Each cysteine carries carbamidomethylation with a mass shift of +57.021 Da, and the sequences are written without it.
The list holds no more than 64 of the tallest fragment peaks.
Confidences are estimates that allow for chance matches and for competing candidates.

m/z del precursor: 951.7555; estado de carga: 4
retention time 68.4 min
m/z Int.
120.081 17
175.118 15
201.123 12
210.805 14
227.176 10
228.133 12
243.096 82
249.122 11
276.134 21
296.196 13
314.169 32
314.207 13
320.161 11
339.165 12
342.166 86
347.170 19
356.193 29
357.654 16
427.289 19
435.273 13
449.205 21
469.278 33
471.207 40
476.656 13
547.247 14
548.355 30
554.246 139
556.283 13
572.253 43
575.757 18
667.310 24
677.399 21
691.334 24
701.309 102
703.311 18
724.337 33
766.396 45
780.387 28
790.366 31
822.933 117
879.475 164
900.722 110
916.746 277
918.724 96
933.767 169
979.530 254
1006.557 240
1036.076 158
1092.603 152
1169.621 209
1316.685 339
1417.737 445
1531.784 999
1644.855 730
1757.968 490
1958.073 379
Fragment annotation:
ion	m/z
y12	1531.78
y13	1644.86
y14	1757.97
y11	1417.74
y16	1958.07
y10	1316.69
y16++	979.53
y8	1006.56
y9	1169.62
y14++	879.48
y17++	1036.08
b5-H2O	554.25
y13++	822.93
b6-H2O	701.31
b3	342.17
b2	243.10
y12++	766.40
b5	572.25
b4	471.21
int(INQL)	469.28
a3	314.17
b7	790.37
y4	548.36
int(INQ)	356.19
int(FQ)	276.13
y5	677.40
int(LLSL)	427.29
int(AFQ)	347.17
F immonium	120.08
y1	175.12
int(LLS)	314.21
y3	435.27
int(LLS-H2O)	296.20
int(LS)	201.12
int(IN)	228.13
int(TFA)	320.16
int(TF)	249.12
int(LL)	227.18
Candidate: [+42.0106]-AEVETFAFQAEINQLLSLIINTFYSNKEIFLR
Est. probability: 99%
Formula: C177H271N41O52
Monoisotopic mass: 3802.9822 Da
Mass error: +2.8 ppm
Intensity explained: 84%
Residues the ladder does not order: A1-E2, F6-A7, F8-L15, S17-L18, S25-K27, F30-L31

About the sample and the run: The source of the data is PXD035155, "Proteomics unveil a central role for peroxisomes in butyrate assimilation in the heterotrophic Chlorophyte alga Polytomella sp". Taxonomy: Polytomella sp. SAG 198.80. Conditions of this sample: strain: SAG 198.80; material: cells; medium: HAP medium with acetate (1 gC/L); time: exponential growth phase. Protein cleavage by trypsin. MS/MS acquired on Q Exactive HF.